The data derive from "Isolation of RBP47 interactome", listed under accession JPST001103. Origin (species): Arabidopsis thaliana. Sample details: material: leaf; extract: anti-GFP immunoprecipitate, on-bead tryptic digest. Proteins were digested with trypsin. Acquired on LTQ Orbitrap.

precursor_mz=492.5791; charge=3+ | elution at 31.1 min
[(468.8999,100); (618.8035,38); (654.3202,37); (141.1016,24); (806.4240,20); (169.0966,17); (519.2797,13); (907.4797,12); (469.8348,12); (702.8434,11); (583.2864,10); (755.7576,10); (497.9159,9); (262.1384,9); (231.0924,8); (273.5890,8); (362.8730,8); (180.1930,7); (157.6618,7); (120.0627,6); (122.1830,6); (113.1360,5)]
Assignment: APAAEETTSVKEDK (very strong)
Elemental formula: C61H102N16O26
Calculated mass: 1474.7151 Da
Precursor error: +0.2 ppm
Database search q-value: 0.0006
Neutral mass: 1474.715 Da
Order not fixed by the main ion series: T8-V10, K11-E12, D13-K14
Matched peaks:
y13 3+ 468.8999
y11 2+ 618.8035
y12 2+ 654.3202
a2 141.1016
y7 806.4240
b2 169.0966
y4 519.2797
y8 907.4797
y13 2+ 702.8434
y10 2+ 583.2864
y2 262.1384